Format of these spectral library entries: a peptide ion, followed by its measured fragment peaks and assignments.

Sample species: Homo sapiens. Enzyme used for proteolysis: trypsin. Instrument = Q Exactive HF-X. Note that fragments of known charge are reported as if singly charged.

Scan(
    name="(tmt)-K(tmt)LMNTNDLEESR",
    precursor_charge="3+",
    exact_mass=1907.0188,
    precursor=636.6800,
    ms2=[
    (110.072, 122),
    (136.076, 60),
    (158.093, 93, "y1-NH3"),
    (173.150, 71),
    (175.119, 276, "y1"),
    (176.160, 60),
    (186.153, 61),
    (188.160, 67),
    (230.171, 1000, "tag ion"),
    (248.181, 87),
    (262.152, 298, "y2"),
    (313.208, 50),
    (315.260, 56),
    (343.255, 62),
    (359.214, 77),
    (372.282, 72),
    (376.277, 113),
    (505.319, 154),
    (521.820, 166),
    (559.435, 104, "a1"),
    (561.350, 64),
    (587.430, 139, "b1"),
    (605.366, 835),
    (633.322, 130, "y5"),
    (672.519, 113, "a2"),
    (677.368, 131),
    (688.477, 139),
    (700.512, 121, "b2"),
    (716.472, 134),
    (803.559, 50, "a3"),
    (831.555, 121, "b3"),
    (913.589, 107),
    (917.602, 83, "a4"),
    (941.584, 199),
    (945.598, 186, "b4"),
    (990.620, 50),
    (998.602, 77),
    (1014.638, 211),
    (1024.622, 69),
    (1034.626, 57),
    (1052.508, 152),
    (1052.598, 109),
    (1054.514, 79),
    (1054.606, 94),
    (1122.597, 76),
    (1127.722, 136),
    (1130.644, 61),
    (1155.717, 202),
    (1160.689, 54, "b6"),
    (1204.734, 55),
    (1208.632, 851),
    (1212.718, 56),
    (1232.693, 168),
    (1258.695, 55, "b7-NH3"),
    (1275.716, 459, "b7"),
    (1291.764, 58),
    (1388.817, 394),
    (1518.847, 64),
    (1750.903, 105),
    (1752.908, 215),
    (1891.010, 94),
    (2229.275, 63),
    (2350.311, 68),
    (2387.401, 322)
]
)
ID confidence: confident, 99%